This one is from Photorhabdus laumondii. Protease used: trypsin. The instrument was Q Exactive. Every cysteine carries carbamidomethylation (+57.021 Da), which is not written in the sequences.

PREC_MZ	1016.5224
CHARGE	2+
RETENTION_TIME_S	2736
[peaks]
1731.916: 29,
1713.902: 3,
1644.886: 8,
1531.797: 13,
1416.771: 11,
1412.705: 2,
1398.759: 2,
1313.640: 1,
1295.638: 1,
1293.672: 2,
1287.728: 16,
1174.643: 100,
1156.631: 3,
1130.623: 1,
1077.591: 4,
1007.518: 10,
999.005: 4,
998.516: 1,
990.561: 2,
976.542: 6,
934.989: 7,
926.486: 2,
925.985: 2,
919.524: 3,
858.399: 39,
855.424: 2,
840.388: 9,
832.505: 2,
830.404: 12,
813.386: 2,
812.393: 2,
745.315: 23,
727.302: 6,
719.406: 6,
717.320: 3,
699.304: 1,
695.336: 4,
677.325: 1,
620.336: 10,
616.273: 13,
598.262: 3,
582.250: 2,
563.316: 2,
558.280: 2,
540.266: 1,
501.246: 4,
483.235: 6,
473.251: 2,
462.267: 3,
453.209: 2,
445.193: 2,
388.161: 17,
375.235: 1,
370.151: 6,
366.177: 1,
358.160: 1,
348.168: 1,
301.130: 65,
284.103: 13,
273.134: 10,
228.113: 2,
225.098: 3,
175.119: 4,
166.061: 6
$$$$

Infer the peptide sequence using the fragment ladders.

The neutral mass is 2031.030 Da for the 2+ precursor at m/z 1016.5224.

Reading from the C-terminal end, the y series starts at water plus a proton (19.018):
y1 175.119: +156.101 = R
y3 375.235: +200.116 = tentatively L/I + S, or T + V, order unknown
y4 462.267: +87.032 = S
y5 563.316: +101.049 = T
y6 620.336: +57.020 = G
y7 719.406: +99.070 = V
y9 919.524: +200.118 = tentatively L/I + S, or T + V, order unknown
y10 976.542: +57.018 = G
y11 1077.591: +101.049 = T
y12 1174.643: +97.052 = P
y13 1287.728: +113.085 = L/I
y14 1416.771: +129.043 = E
y15 1531.797: +115.026 = D
y16 1644.886: +113.089 = L/I
y17 1731.916: +87.030 = S
Mass difference, last y ion to MH+: 300.12 = tentatively H + Y, or N + W, order unknown

b series | from N-terminus | start H+ (1.007):
b2 301.130: +300.123 = tentatively H + Y, or N + W, order unknown
b3 388.161: +87.031 = S
b4 501.246: +113.085 = L/I
b5 616.273: +115.027 = D
b6 745.315: +129.042 = E
b7 858.399: +113.084 = L/I
b 1313.640: +455.241 = a gap that this step does not resolve
b 1412.705: +99.065 = V

Sequence with mass gaps: (300.123 Da)SLDELPTG(200.118 Da)VGTS(200.116 Da)R. Read L as L or I.

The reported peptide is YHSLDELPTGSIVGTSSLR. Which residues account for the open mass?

300.123 Da is YH, whose residues add up to 300.122.
200.118 Da is SI, whose residues add up to 200.116.
200.116 Da is SL, whose residues add up to 200.116.
Peptide mass: 2031.027 Da (calculated).

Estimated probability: 99%
Ions assigned:
175.119: y1
375.235: y3
462.267: y4
563.316: y5
620.336: y6
719.406: y7
919.524: y9
976.542: y10
1077.591: y11
1174.643: y12
1287.728: y13
1416.771: y14
1531.797: y15
1644.886: y16
1731.916: y17
934.989: y18++
301.130: b2
388.161: b3
501.246: b4
616.273: b5
745.315: b6
858.399: b7
1313.640: b12
1412.705: b13
1156.631: y12-H2O
1398.759: y14-H2O
1713.902: y17-H2O
925.985: y18-H2O++
370.151: b3-H2O
483.235: b4-H2O
598.262: b5-H2O
727.302: b6-H2O
840.388: b7-H2O
1295.638: b12-H2O
273.134: a2
473.251: a4
717.320: a6
830.404: a7
1007.518: p-H2O++
225.098: internal HS
358.160: internal LDE
445.193: internal SLDE
453.209: internal HSLD
926.486: y18-H2O++ isotope